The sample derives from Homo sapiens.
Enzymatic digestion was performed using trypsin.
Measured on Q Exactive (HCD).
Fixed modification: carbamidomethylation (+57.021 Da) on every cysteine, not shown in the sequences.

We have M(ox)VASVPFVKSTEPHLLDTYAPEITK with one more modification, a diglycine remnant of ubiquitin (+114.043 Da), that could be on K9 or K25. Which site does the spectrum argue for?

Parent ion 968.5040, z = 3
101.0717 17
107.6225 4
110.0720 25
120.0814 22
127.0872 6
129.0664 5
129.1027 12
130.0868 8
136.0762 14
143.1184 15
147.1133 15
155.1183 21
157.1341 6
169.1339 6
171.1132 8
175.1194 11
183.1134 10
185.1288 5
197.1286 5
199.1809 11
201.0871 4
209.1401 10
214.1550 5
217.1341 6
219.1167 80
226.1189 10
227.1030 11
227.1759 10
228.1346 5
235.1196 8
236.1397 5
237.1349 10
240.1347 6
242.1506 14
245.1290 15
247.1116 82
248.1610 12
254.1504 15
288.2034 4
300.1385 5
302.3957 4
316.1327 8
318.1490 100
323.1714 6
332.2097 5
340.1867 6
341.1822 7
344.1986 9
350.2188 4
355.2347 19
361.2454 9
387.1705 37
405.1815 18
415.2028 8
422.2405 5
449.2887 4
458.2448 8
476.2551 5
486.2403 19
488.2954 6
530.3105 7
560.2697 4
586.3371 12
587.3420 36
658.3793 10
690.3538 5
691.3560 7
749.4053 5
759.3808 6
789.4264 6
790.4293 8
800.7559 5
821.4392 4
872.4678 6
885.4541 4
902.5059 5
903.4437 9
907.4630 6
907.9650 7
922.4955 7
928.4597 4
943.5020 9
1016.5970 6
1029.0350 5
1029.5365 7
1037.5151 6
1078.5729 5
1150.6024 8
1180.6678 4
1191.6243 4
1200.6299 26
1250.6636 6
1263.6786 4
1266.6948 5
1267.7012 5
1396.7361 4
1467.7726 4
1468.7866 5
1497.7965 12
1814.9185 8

K9 carries the modification: M(ox)VASVPFVK(gg)STEPHLLDTYAPEITK. There is a fit between y1 at 147.1133, y2 at 248.1610 and y5 at 587.3420 and K9, and none between y1 at 147.1133, y2 at 248.1610 and y5 at 587.3420 and K25.

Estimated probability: 0.99
Fragment annotation:
Imm-H 110.0720
Imm-F 120.0814
y1-H2O 129.1027
y1-NH3 130.0868
Imm-Y 136.0762
int(VA-CO) 143.1184
y1 147.1133
int(VP-CO) 169.1339
int(VA) 171.1132
b2-CH4SO 183.1134
int(VP) 197.1286
int(LL-CO) 199.1809
int(PF-CO) 217.1341
a2 219.1167
int(EP) 227.1030
int(LL) 227.1759
int(PH) 235.1196
y4-NH3(2+) 237.1349
int(PF) 245.1290
b2 247.1116
y2 248.1610
b3-CH4SO 254.1504
b3-H2O 300.1385
b3 318.1490
int(PEI) 340.1867
b4-CH4SO 341.1822
int(VPF) 344.1986
y3 361.2454
b4-H2O 387.1705
b4 405.1815
b5-H2O 486.2403
int(K(gg)STE) 560.2697
int(PFVK(gg)) 586.3371
y5 587.3420
y6 658.3793
y13(2+) 749.4053
y7 821.4392
y16(2+) 907.9650
y8 922.4955
y17(2+) 1029.0350
y17(2+) M+1 1029.5365
y9 1037.5151
y18(2+) 1078.5729
y10 1150.6024
y20-H2O(2+) 1191.6243
y20(2+) 1200.6299
y11 1263.6786
y13 1497.7965
y16 1814.9185